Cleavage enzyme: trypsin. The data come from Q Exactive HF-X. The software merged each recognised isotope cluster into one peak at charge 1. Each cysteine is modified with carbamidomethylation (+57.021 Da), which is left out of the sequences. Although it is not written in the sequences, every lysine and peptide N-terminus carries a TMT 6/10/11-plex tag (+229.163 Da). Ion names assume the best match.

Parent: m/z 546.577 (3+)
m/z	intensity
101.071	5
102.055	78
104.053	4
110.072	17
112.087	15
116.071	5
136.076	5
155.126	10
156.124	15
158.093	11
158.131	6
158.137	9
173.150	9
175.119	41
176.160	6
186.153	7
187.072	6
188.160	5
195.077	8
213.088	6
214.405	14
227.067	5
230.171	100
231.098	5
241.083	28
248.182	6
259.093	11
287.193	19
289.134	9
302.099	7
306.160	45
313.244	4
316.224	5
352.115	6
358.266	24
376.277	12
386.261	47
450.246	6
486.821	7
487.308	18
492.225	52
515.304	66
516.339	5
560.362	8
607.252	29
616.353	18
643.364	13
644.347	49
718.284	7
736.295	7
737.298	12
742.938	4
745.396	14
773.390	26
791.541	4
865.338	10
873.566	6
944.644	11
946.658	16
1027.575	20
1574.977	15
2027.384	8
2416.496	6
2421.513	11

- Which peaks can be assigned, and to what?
  230.17 [tag ion], 102.06 [E immonium], 515.30 [b3], 492.23 [y4], 644.35 [b4], 386.26 [b2], 306.16 [y2], 175.12 [y1], 607.25 [y5], 241.08 [int. EE-H2O], 773.39 [b5], 358.27 [a2], 287.19 [b1], 616.35 [a4], 487.31 [a3], 112.09 [R-NH3 immonium], 745.40 [a5], 158.09 [y1-NH3], 259.09 [int. EE], 865.34 [y7], 289.13 [y2-NH3], 718.28 [y6-H2O], 302.10 [int. EDG], 736.30 [y6], 187.07 [int. GE], 231.10 [int. EE-CO], 104.05 [M immonium]

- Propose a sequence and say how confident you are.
  GVEEEEEDGEMR
How sure: 99%

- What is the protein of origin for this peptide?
  Small nuclear ribonucleoprotein F (SNRPF, P62306), residues 74 to 85.

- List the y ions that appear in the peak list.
  y1, y2, y4, y5, y6 and y7.

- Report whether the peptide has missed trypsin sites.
  Zero missed sites.